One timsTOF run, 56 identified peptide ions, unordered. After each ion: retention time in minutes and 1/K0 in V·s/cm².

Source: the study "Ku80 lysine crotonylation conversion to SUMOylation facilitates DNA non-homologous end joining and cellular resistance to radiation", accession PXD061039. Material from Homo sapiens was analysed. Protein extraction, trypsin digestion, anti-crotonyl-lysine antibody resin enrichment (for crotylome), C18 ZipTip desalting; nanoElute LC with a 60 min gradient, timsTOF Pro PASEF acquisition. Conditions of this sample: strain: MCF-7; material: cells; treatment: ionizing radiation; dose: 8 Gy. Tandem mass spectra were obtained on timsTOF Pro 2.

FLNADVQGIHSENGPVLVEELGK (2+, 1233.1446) RT 56.3 min; 1/K0 = 1.332
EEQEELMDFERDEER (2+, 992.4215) RT 32.3 min; 1/K0 = 1.152
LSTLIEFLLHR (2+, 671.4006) RT 74.5 min; 1/K0 = 0.990
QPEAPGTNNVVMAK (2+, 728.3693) RT 15.4 min; 1/K0 = 1.018
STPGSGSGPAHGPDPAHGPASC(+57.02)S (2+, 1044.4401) RT 6.7 min; 1/K0 = 1.140
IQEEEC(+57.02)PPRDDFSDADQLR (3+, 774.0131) RT 27.1 min; 1/K0 = 0.919
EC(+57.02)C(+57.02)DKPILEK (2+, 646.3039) RT 7.0 min; 1/K0 = 0.983
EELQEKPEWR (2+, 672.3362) RT 12.1 min; 1/K0 = 0.976
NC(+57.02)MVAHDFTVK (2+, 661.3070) RT 15.9 min; 1/K0 = 0.975
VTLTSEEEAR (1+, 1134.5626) RT 9.1 min; 1/K0 = 1.021
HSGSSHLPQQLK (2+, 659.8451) RT 1.0 min; 1/K0 = 0.959
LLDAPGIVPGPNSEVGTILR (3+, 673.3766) RT 68.4 min; 1/K0 = 0.921
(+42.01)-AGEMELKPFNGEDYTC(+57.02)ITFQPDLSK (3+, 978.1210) RT 71.1 min; 1/K0 = 1.023
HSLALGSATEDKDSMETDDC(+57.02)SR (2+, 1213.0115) RT 13.8 min; 1/K0 = 1.233
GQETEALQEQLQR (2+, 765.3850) RT 22.2 min; 1/K0 = 1.015
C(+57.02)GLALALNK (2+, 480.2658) RT 27.4 min; 1/K0 = 0.840
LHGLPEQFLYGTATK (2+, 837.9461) RT 42.1 min; 1/K0 = 1.096
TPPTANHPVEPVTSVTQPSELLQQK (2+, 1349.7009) RT 39.0 min; 1/K0 = 1.343
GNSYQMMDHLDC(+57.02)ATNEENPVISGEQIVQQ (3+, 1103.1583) RT 59.0 min; 1/K0 = 1.057
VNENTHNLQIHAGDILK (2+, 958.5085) RT 25.3 min; 1/K0 = 1.190
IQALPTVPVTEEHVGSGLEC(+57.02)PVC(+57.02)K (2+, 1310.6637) RT 48.2 min; 1/K0 = 1.326
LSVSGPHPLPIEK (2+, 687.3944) RT 26.3 min; 1/K0 = 0.991
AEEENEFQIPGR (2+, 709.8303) RT 27.9 min; 1/K0 = 0.975
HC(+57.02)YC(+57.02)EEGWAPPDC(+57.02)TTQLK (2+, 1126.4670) RT 28.7 min; 1/K0 = 1.207
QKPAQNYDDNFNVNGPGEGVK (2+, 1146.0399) RT 20.1 min; 1/K0 = 1.214
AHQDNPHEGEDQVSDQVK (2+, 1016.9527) RT 5.7 min; 1/K0 = 1.125
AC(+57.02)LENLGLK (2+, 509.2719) RT 26.5 min; 1/K0 = 0.869
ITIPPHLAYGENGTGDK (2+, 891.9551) RT 31.8 min; 1/K0 = 1.117
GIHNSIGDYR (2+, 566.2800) RT 7.3 min; 1/K0 = 0.906
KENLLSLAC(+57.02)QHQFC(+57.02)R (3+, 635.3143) RT 28.9 min; 1/K0 = 0.871
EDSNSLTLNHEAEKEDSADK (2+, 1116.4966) RT 7.9 min; 1/K0 = 1.191
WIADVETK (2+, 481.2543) RT 21.1 min; 1/K0 = 0.831
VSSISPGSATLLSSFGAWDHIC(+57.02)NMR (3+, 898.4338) RT 75.2 min; 1/K0 = 1.021
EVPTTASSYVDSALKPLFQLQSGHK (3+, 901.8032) RT 69.0 min; 1/K0 = 1.053
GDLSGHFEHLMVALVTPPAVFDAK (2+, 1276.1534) RT 79.5 min; 1/K0 = 1.332
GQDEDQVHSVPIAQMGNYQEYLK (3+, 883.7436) RT 52.2 min; 1/K0 = 0.997
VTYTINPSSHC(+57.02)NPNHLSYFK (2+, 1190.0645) RT 27.3 min; 1/K0 = 1.291
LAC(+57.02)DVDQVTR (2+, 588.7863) RT 12.5 min; 1/K0 = 0.895
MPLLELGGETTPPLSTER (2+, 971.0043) RT 62.5 min; 1/K0 = 1.172
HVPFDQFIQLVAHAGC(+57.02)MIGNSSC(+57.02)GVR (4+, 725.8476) RT 81.9 min; 1/K0 = 0.970
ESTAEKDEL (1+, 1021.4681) RT 5.8 min; 1/K0 = 1.151
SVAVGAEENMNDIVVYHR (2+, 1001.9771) RT 37.1 min; 1/K0 = 1.237
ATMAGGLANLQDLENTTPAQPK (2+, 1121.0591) RT 52.8 min; 1/K0 = 1.276
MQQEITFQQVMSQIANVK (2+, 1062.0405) RT 78.3 min; 1/K0 = 1.237
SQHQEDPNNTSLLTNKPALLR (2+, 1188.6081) RT 28.8 min; 1/K0 = 1.249
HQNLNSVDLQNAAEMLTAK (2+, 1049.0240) RT 50.2 min; 1/K0 = 1.236
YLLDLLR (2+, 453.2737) RT 61.2 min; 1/K0 = 0.830
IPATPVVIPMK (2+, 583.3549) RT 44.5 min; 1/K0 = 0.923
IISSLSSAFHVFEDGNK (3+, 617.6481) RT 58.1 min; 1/K0 = 0.857
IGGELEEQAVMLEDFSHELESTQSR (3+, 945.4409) RT 77.8 min; 1/K0 = 1.086
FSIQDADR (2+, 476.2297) RT 16.1 min; 1/K0 = 0.818
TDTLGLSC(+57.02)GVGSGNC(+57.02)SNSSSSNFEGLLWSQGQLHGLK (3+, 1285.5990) RT 68.7 min; 1/K0 = 1.147
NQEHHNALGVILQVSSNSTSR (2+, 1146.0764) RT 31.5 min; 1/K0 = 1.252
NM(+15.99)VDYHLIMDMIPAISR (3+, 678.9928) RT 78.4 min; 1/K0 = 0.856
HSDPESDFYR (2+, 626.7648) RT 9.5 min; 1/K0 = 0.927
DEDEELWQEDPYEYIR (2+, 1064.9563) RT 67.1 min; 1/K0 = 1.194